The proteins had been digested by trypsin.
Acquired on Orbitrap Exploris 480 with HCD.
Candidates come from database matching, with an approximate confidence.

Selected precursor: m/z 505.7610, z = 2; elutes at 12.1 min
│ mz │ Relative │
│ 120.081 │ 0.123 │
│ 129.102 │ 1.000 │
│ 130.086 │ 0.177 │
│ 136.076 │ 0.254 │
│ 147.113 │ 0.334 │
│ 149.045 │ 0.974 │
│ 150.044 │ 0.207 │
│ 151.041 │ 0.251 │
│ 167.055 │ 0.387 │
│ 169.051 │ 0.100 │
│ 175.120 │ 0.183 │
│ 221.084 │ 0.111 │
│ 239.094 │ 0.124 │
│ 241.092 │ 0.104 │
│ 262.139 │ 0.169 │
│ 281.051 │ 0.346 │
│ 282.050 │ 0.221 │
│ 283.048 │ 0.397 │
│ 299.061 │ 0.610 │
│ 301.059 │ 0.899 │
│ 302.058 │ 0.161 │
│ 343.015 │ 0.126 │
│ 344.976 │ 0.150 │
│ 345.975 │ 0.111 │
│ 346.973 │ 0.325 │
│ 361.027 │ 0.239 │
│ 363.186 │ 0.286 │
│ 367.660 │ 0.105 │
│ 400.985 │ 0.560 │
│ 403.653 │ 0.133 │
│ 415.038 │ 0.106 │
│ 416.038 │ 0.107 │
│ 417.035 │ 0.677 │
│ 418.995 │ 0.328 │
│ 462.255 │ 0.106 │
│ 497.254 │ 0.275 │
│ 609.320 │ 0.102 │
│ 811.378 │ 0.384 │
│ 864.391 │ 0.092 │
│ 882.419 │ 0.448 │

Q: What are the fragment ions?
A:
129.102	y1-18
882.419	y8
811.378	y7
147.113	y1
363.186	y3
130.086	y1-17
262.139	y2
120.081	imm(F)
462.255	y4
609.320	y5

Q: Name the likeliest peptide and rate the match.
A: KASDFVTDK
ID confidence: secure, 99%

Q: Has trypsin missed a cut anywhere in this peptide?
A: The sequence shows 1: after K1.

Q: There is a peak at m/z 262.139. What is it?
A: m/z 262.139 is y2: the last 2 residues (DK), charge 1+.

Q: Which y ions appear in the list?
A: y1, y2, y3, y4, y5, y7 and y8.